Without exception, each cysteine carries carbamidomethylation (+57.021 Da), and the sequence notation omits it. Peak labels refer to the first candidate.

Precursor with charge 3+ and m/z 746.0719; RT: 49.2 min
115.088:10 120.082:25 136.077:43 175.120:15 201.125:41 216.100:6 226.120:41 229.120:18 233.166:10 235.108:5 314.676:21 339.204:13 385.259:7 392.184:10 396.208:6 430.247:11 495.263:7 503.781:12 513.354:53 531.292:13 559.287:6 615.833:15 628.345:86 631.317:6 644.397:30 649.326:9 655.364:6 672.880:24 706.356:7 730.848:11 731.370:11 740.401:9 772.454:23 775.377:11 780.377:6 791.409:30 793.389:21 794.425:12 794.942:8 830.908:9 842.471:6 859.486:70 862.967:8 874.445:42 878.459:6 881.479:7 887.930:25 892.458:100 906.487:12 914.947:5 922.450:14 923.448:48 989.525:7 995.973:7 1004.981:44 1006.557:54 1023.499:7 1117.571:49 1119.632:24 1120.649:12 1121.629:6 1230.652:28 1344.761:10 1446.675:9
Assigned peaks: 513.354 is y4, 644.397 is y5, 772.454 is y6, 859.486 is y7, 430.247 is y7^2, 1006.557 is y8, 503.781 is y8^2, 1119.632 is y9, 1344.761 is y11, 672.880 is y11^2, 862.967 is y15^2, 906.487 is y16^2, 706.356 is b7, 793.389 is b8, 892.458 is b9, 495.263 is b10^2, 1117.571 is b11, 559.287 is b11^2, 1230.652 is b12, 615.833 is b12^2, 989.525 is y8-NH3, 631.317 is b6-H2O, 775.377 is b8-H2O, 874.445 is b9-H2O, 740.401 is prec-NH3^3, 216.100 is internal-SQ, 226.120 is internal-PQ, 235.108 is internal-FS, 339.204 is internal-PQL, 120.082 is F immonium
Match: [Gln->pyro-Glu]-QTLVSHGSVPQLFSQMPIRK (confident, 99%)
Theoretical neutral mass: 2235.1834 Da | Precursor mass error: +4.7 ppm | Matched intensity: 56% | Cleavages seen: 12 of 19 | Protein: DNA polymerase eta (POLH, Q9Y253) | Residues: 235-254 | Neutral mass: 2235.194 Da | Order not shown by the fragments: Q1-V4, H6-G7, P17-K20

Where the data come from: The specimen is from Homo sapiens. Protease for the digest: trypsin. Frag. method: HCD.